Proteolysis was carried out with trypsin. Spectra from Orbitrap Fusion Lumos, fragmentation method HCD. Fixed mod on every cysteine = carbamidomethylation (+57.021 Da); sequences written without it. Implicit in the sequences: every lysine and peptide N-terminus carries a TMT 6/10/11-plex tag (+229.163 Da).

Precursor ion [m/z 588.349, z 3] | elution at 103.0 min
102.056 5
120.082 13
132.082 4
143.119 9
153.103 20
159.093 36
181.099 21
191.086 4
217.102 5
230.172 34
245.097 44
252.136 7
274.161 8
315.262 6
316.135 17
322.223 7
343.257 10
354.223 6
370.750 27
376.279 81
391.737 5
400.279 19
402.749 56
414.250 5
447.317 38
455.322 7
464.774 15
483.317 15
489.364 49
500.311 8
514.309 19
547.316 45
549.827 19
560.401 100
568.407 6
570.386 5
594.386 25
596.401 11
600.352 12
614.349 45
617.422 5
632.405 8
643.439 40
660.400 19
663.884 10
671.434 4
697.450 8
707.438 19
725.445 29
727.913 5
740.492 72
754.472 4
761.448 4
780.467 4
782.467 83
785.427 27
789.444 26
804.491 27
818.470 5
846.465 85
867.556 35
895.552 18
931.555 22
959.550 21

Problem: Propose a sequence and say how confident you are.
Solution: LGM(+15.99)LEGIPM(+15.99)ALK (confidence 0.99)

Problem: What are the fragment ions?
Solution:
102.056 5 Imm-E
120.082 13 none
132.082 4 none
143.119 9 none
153.103 20 none
159.093 36 none
181.099 21 none
191.086 4 none
217.102 5 internal PM(+15.99)-28
230.172 34 cleaved tag
245.097 44 internal PM(+15.99)
252.136 7 none
274.161 8 none
315.262 6 a1
316.135 17 internal PM(+15.99)A
322.223 7 y4-64^2
343.257 10 b1
354.223 6 y4^2
370.750 27 y5-64^2
376.279 81 y1
391.737 5 none
400.279 19 b2
402.749 56 y5^2
414.250 5 none
447.317 38 none
455.322 7 none
464.774 15 none
483.317 15 b3-64
489.364 49 y2
500.311 8 none
514.309 19 none
547.316 45 b3
549.827 19 none
560.401 100 y3
568.407 6 none
570.386 5 none
594.386 25 none
596.401 11 b4-64
600.352 12 y9-17^2
614.349 45 none
617.422 5 none
632.405 8 a4
643.439 40 y4-64
660.400 19 b4
663.884 10 none
671.434 4 none
697.450 8 none
707.438 19 y4
725.445 29 b5-64
727.913 5 none
740.492 72 y5-64
754.472 4 none
761.448 4 a5
780.467 4 none
782.467 83 b6-64
785.427 27 none
789.444 26 b5
804.491 27 y5
818.470 5 a6
846.465 85 b6
867.556 35 none
895.552 18 b7-64
931.555 22 a7
959.550 21 b7

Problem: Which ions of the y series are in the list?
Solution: y1, y2, y3, y4 and y5.

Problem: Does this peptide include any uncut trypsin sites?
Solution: No, none.

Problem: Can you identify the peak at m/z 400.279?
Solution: The signal at m/z 400.279 is annotated b2: the first 2 residues (LG), charge 1+.